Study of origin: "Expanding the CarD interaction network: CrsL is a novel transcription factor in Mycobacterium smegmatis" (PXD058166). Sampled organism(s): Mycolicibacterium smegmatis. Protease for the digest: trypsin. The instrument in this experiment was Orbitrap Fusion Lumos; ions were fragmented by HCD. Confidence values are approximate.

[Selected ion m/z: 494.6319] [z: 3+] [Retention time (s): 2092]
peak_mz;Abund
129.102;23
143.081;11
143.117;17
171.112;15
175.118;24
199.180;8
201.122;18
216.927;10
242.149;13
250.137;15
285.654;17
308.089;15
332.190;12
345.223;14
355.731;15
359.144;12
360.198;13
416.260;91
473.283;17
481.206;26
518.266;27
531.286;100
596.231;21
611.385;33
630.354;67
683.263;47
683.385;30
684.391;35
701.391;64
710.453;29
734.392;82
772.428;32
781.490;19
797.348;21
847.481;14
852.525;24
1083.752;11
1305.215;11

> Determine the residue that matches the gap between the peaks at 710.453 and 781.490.
Observed 71.037, residue mass 71.037, matched to alanine (A).

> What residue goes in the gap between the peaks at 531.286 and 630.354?
The spacing comes out at 99.068. That corresponds to valine (V), residue mass 99.068.

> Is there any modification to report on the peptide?
Negative.

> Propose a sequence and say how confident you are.
AKAAVIGVAAVDAGLR
Posterior probability: 0.99

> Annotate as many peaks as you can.
175.12: y1, 345.22: y3, 416.26: y4, 531.29: y5, 630.35: y6, 701.39: y7, 772.43: y8, 611.39: b7, 710.45: b8, 355.73: b8++, 781.49: b9, 852.53: b10, 683.39: y7-H2O, 143.08: internal AA, 143.12: internal AV-CO, 171.11: internal AV, 242.15: internal AAV

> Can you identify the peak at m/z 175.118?
Assignment for m/z 175.118: y1, i.e. the last residue (R), charge 1+.

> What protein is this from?
DUF5652 domain-containing protein (MSMEI_1160, I7G386), residues 12 to 27.

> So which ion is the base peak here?
m/z: 531.286 | Ion: y5 | Description: the last 5 residues (DAGLR), charge 1+

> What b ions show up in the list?
b7, b8, b9 and b10.